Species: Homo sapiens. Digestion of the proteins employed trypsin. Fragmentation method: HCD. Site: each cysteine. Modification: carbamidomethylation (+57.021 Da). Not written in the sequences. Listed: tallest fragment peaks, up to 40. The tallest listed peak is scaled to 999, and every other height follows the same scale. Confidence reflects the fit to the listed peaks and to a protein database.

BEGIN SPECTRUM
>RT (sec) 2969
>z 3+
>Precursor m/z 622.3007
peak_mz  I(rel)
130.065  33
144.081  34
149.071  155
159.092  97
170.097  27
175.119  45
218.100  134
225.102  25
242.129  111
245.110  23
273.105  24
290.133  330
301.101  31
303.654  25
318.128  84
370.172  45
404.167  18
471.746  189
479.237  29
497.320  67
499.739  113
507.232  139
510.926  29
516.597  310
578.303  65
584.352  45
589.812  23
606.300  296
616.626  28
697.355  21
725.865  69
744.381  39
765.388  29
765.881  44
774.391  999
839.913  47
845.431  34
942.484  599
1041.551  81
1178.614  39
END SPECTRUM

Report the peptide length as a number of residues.
16 amino acid residues.

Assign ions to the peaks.
  159.092 imm. W
  175.119 y1
  290.133 a2
  318.128 b2
  370.172 int(PGSQ)
  404.167 b7-17^2
  471.746 y8^2
  497.320 y4
  507.232 int(PGSQH)
  516.597 y14^3
  584.352 y5
  589.812 y10^2
  606.300 int(PGSQHV)
  616.626 precursor-17^3
  697.355 y12^2
  725.865 y13^2
  744.381 y6
  765.388 y14-18^2
  765.881 y14-17^2
  774.391 y14^2
  839.913 y15^2
  845.431 y7
  942.484 y8
  1041.551 y9
  1178.614 y10

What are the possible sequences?
WMPGSQHVPTCSPPKR - very high, 99%